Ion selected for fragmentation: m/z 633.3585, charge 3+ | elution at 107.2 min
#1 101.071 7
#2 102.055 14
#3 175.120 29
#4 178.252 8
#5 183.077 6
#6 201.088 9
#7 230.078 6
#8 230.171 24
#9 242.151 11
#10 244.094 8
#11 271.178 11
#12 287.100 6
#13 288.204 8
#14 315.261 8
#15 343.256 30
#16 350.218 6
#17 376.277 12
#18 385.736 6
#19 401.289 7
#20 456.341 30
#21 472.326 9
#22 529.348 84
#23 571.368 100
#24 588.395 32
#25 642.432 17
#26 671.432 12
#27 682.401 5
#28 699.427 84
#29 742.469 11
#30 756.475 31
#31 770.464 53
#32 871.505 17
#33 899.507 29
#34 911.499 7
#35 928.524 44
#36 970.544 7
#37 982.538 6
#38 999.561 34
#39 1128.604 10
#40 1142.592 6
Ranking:
- [TMT6plex]-LLDQAQ[Deamidated]AGDNIGALLR, probability 0.99
Modified residues: a TMT 6/10/11-plex tag on the N-terminus and deamidation on Q6 | Bond coverage: 15 of 15 | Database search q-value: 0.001 | Protein match: Elongation factor Tu (tuf, B8G1W4) | Protein's organism: Desulfitobacterium hafniense | Order taken from the database: none
Assignments:
175.120  y1
288.204  y2
401.289  y3
472.326  y4
529.348  y5
642.432  y6
756.475  y7
871.505  y8
928.524  y9
999.561  y10
1128.604  y11
343.256  b1
456.341  b2
571.368  b3
699.427  b4
770.464  b5
899.507  b6
970.544  b7
1142.592  b9
271.178  y2-NH3
911.499  y9-NH3
982.538  y10-NH3
682.401  b4-NH3
315.261  a1
671.432  a4
742.469  a5
201.088  internal-AQ[Deamidated]
230.078  internal-DN
242.151  internal-IGA
244.094  internal-DQ
287.100  internal-GDN
101.071  Imm-Q
230.171  cleaved tag

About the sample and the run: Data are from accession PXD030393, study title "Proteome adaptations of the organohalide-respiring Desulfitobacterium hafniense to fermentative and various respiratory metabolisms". organism=Desulfitobacterium hafniense DCB-2. Experimental condition: strain: DCB-2; material: cells; extract: OFF-Gel peptide fraction; fraction: 01. The proteins underwent trypsin digestion. Measured on Orbitrap Fusion Lumos (HCD).